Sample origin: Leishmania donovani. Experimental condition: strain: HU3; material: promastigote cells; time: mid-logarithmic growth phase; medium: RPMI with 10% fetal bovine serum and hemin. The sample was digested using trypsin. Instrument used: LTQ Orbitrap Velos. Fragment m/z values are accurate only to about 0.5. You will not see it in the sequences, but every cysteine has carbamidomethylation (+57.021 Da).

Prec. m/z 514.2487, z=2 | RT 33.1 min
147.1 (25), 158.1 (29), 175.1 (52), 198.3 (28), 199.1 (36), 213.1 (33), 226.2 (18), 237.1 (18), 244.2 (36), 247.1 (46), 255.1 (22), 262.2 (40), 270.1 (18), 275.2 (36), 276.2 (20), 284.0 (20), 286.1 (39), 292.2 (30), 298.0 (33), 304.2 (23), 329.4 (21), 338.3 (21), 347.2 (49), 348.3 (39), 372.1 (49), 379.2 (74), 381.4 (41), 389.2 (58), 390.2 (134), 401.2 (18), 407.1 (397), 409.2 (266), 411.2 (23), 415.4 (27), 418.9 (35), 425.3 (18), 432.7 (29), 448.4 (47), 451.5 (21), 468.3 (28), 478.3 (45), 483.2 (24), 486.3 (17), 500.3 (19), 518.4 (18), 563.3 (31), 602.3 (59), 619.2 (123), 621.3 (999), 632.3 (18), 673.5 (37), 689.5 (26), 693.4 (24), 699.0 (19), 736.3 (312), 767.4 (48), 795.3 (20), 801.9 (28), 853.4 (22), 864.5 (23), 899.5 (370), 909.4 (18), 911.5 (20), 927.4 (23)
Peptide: KYDPDAYR - almost certain
Mods: none | Calculated mass: 1026.4771 Da | Precursor error: +5.6 ppm | Bonds covered: 6 of 7
What each peak is:
158.1 y1-NH3+
175.1 y1+
275.2 b2-NH3+
292.2 b2+
338.3 y2+
379.2 a3+
389.2 b3-H2O+
390.2 b3-NH3+
407.1 b3+
409.2 y3+
602.3 b5-NH3+
619.2 b5+
621.3 y5+
736.3 y6+
853.4 b7+
899.5 y7+